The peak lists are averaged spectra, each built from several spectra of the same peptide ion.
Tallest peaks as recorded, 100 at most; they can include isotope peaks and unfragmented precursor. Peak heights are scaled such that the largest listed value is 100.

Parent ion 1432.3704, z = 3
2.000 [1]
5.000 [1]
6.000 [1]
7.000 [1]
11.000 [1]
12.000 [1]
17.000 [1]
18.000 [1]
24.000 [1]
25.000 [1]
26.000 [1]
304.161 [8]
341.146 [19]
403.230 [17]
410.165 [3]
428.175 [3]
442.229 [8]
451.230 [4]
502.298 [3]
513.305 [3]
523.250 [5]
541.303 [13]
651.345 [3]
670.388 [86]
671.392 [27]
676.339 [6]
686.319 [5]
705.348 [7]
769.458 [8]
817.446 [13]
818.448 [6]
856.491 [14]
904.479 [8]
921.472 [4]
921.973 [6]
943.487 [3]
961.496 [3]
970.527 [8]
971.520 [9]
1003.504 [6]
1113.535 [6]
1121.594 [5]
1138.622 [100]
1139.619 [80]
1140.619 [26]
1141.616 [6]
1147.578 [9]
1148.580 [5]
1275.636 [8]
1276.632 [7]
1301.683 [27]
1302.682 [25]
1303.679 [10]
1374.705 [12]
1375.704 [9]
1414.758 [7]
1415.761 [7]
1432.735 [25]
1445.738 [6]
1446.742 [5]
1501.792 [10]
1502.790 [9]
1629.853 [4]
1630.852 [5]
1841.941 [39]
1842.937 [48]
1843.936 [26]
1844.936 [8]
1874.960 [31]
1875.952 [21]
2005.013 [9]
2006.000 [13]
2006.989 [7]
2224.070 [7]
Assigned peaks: y2 (304.161) | y3 (403.230) | y4 (502.298) | y6 (670.388) | y7 (769.458) | y8 (856.491) | y9 (970.527) | y11 (1138.622) | y12 (1301.683) | y12++ (651.345) | y13 (1414.758) | y14 (1501.792) | y15 (1629.853) | y17 (1841.941) | y17++ (921.472) | y18 (2005.013) | b5 (442.229) | b6 (541.303) | b8 (817.446) | b9 (904.479) | b10 (961.496) | b11 (1147.578) | b12 (1275.636) | b13 (1374.705) | b14 (1445.738) | y11-NH3 (1121.594) | b10-H2O (943.487) | a6 (513.305) | internal PDQ (341.146) | internal PDQS (428.175) | y6 iso1 (671.392) | b8 iso1 (818.448) | y17++ iso1 (921.973) | y9 iso1 (971.520) | y11 iso1 (1139.619) | y11 iso2 (1140.619) | y11 iso3 (1141.616) | b11 iso1 (1148.580) | b12 iso1 (1276.632) | y12 iso1 (1302.682) | y12 iso2 (1303.679) | b13 iso1 (1375.704) | y13 iso1 (1415.761) | b14 iso1 (1446.742) | y14 iso1 (1502.790) | y15 iso1 (1630.852) | y17 iso1 (1842.937) | y17 iso2 (1843.936) | y17 iso3 (1844.936) | y18 iso1 (2006.000) | y18 iso2 (2006.989)
Candidates:
- AGIEAVYLSGWQVAADAN[+0.9840]LAASMYPDQSLYPANSVPAVVER 99%
Matched intensity: 86%
Organism: Escherichia coli
Residues the ladder does not order: A1-A5, Y7-L8, A15-M23, P25-D26, P31-A32, P36-A37, E40-R41

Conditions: The analysed material came from Escherichia coli. Precursor fragmentation: HCD.